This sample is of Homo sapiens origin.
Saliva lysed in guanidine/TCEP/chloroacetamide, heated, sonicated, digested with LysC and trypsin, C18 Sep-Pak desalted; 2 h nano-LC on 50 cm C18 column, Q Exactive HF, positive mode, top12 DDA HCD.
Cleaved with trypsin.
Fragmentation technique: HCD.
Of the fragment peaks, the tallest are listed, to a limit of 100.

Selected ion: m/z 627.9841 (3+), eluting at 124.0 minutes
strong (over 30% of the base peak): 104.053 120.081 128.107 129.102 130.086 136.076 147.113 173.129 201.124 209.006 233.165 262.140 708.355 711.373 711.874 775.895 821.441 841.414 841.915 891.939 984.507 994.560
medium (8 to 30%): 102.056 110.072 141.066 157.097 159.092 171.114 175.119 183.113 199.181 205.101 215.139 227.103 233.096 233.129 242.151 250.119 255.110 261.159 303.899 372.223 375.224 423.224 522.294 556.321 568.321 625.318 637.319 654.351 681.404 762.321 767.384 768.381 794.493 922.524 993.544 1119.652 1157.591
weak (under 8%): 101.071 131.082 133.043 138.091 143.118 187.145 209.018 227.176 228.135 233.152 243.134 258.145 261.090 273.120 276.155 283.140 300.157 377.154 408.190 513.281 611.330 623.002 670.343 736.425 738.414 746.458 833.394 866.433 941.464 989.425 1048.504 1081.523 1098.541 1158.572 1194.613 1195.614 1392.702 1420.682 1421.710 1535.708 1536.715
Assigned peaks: y1+ +K 147.11; y2+ +D 262.14; y3+ +L 375.22; y5+ +SY 625.32; y10+ 1194.61; y11++ +L 654.35; y12++ +N 711.37; y13++ +Q(deam) 775.90; y14++ +M 841.41; y15++ +T 891.94; b2+ +VT 201.12; y1-H2O+ 129.10; y1-NH3+ 130.09; y13-NH3++ 767.38; b2-H2O+ 183.11; a2+ 173.13; Imm-M 104.05; Imm-Y 136.08; y12++ 13C 711.87; y14++ 13C 841.92; y10+ 13C 1195.61
Top candidate: VTMQ(deam)NLNDRLASYLDK (tentative); alternatively VTMQN(deam)LNDRLASYLDK (doubtful)
Positional isomers that this scan does not fully resolve.